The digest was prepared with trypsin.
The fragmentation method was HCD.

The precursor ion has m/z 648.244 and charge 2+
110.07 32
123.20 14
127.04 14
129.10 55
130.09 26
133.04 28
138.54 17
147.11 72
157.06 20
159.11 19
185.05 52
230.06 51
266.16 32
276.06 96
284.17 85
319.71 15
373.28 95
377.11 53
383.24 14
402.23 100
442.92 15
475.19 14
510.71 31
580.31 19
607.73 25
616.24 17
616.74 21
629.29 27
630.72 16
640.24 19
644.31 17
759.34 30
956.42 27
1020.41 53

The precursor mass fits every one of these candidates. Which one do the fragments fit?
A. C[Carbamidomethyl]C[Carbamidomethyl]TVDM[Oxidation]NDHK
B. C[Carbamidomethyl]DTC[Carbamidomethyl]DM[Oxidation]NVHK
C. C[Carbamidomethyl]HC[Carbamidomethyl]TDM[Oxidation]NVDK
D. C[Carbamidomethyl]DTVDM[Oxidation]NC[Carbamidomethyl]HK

Answer: B (C[Carbamidomethyl]DTC[Carbamidomethyl]DM[Oxidation]NVHK). Match counts for b and y ions: 2 for A, 9 for B, 1 for C and 6 for D.

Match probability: 0.99
Fragment matches: y1 (147.11) | y2 (284.17) | y3 (383.24) | y5 (644.31) | y6 (759.34) | y8 (1020.41) | y8++ (510.71) | b2 (276.06) | b3 (377.11) | y1-H2O (129.10) | y1-NH3 (130.09) | y2-H2O (266.16) | y8-CH4SO (956.42) | a1 (133.04) | p-CH4SO++ (616.24) | imm(H) (110.07)